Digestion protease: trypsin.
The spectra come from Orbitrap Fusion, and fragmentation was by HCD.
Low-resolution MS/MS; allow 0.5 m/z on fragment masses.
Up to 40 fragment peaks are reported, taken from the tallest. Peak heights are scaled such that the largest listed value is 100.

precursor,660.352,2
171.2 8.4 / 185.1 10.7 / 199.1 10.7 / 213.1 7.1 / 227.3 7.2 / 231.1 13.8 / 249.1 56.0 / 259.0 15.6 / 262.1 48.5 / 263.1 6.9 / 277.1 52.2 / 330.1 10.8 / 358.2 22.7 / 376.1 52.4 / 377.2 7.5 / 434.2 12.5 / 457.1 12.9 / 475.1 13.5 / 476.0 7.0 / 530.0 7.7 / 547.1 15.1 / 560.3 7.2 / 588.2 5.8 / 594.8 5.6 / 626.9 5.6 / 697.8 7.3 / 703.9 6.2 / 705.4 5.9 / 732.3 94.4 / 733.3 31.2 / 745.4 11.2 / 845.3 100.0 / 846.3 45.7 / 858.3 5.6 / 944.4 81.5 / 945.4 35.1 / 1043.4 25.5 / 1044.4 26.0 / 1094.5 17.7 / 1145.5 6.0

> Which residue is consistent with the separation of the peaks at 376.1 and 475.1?
Gap 99.0: valine (V), residue mass 99.1.

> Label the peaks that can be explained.
845.3 is y8 | 732.3 is y7 | 944.4 is y9 | 249.1 is a2 | 376.1 is b3 | 277.1 is b2 | 262.1 is y2 | 846.3 is y8 iso1 | 945.4 is y9 iso1 | 733.3 is y7 iso1 | 1043.4 is y10 | 358.2 is b3-H2O | 259.0 is b2-H2O | 547.1 is y5 | 475.1 is b4 | 457.1 is b4-H2O | 434.2 is y4 | 745.4 is a7 | 560.3 is a5 | 1145.5 is b11 | 588.2 is b5

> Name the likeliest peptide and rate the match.
EFVVIANIGDSR
Estimated confidence: 99%

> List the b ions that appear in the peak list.
b2, b3, b4, b5 and b11.

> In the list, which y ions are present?
y2, y4, y5, y7, y8, y9 and y10.

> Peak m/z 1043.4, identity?
mz=1043.4; ion=y10; description=the last 10 residues (VVIANIGDSR), charge 1+

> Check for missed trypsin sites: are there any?
No.